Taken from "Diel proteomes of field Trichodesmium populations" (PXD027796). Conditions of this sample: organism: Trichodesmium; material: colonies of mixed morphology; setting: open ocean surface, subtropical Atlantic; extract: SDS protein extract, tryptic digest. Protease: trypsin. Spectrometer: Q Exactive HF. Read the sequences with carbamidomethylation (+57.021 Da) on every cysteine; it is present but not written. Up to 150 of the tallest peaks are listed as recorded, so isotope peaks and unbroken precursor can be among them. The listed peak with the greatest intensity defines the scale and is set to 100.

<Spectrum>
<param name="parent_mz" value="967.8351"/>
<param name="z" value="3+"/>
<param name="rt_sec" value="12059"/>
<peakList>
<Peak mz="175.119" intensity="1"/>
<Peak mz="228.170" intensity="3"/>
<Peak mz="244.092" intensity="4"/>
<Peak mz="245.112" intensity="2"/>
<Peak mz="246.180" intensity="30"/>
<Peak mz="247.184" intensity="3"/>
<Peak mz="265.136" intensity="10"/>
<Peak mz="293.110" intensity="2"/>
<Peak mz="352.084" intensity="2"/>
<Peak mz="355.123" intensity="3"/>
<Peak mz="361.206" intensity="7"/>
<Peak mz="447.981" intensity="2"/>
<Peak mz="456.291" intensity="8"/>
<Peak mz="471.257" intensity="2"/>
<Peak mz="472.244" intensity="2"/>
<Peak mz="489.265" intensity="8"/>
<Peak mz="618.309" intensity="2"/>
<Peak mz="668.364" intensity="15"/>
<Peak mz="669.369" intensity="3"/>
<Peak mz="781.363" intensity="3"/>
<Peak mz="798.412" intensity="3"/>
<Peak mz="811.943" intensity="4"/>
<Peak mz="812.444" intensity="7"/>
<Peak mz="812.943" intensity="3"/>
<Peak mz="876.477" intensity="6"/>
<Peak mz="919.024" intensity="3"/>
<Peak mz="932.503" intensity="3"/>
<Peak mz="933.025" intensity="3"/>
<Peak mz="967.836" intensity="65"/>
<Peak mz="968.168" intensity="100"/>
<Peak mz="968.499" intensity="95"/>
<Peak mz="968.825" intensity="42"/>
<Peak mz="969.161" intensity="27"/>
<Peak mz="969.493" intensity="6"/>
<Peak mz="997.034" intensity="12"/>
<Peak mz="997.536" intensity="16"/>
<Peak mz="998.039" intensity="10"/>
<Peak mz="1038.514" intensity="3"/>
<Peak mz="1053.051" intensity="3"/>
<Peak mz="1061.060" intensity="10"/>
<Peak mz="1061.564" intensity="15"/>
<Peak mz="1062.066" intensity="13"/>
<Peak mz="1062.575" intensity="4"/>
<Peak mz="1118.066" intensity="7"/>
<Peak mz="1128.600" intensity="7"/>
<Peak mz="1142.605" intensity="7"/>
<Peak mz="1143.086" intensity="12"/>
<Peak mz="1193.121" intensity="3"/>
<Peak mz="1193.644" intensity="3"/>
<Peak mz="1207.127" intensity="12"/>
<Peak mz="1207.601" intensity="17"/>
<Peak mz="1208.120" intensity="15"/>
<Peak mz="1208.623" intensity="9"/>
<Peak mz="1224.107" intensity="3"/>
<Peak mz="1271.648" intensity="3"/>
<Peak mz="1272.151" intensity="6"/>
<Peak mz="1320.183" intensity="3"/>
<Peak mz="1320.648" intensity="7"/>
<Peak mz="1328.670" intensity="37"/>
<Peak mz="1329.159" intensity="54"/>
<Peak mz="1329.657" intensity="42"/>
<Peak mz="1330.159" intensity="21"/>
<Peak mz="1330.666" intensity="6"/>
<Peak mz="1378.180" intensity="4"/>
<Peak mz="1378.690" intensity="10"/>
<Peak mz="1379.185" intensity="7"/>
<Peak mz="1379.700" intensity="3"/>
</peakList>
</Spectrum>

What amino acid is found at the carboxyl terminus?
That is lysine (K).

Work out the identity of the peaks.
968.168,precursor+++ 13C
968.499,precursor+++ 13C2
967.836,precursor+++
1328.670,b22++
246.180,y2
997.536,b17++ 13C
668.364,b6
1061.564,b18++ 13C
1062.066,b18++ 13C2
1207.127,b20++
997.034,b17++
1061.060,b18++
998.039,b17++ 13C2
1378.690,b23++ 13C
456.291,b4
489.265,y4
1379.185,b23++ 13C2
812.444,b14++ 13C
1142.605,b19++
361.206,y3
1378.180,b23++
244.092,internal-DQ
811.943,b14++
1062.575,b18++ 13C3
932.503,b16++
228.170,y2-H2O
812.943,b14++ 13C2
1053.051,y17++
781.363,y6
247.184,y2 13C
669.369,b6 13C
471.257,y4-H2O
618.309,y5
472.244,y4-NH3
293.110,internal-YE

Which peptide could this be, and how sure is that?
VSIRPDEISQIIRDQIEQYEQDVK
Estimated probability: 99%
Other candidates: nothing close